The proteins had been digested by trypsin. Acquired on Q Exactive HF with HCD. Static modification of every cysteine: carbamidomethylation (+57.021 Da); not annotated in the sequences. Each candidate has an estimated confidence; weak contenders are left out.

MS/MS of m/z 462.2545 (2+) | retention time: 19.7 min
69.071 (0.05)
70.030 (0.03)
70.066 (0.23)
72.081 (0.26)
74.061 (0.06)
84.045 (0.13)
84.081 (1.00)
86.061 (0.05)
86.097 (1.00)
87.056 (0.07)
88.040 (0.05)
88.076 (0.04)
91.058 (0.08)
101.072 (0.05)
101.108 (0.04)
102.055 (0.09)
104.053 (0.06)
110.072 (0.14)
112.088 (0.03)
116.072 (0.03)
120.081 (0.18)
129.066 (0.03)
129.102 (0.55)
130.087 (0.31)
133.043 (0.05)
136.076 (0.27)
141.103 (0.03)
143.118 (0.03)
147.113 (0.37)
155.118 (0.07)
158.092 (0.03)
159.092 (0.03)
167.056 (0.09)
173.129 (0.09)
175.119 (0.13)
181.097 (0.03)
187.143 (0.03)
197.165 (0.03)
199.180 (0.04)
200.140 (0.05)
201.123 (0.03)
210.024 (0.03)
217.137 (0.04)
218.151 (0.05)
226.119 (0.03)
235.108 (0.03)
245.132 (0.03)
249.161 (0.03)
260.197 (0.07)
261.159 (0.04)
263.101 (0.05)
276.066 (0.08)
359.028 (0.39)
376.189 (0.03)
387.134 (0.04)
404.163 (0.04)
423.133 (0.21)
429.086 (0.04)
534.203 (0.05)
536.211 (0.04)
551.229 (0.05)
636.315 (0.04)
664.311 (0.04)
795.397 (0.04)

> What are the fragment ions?
86.097 → L/I immonium
84.081 → K-NH3 immonium
129.102 → y1-H2O
147.113 → y1
130.087 → y1-NH3
423.133 → int. CDF
120.081 → F immonium
260.197 → y2
88.040 → D immonium
551.229 → b4
534.203 → b4-NH3
133.043 → C(cam) immonium
101.108 → a1
404.163 → b3
664.311 → b5
636.315 → a5
387.134 → b3-NH3
376.189 → int. DFL

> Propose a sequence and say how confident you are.
  KCDFLIK (prob. 95%)

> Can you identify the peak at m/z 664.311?
The peak at m/z 664.311 is the ion b5, which here means the first 5 residues (KCDFL), charge 1+.

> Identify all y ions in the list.
y1 and y2.

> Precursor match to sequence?
Expected m/z 462.2546; deviation -0.2 ppm.

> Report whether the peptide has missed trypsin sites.
Yes, 1: after K1.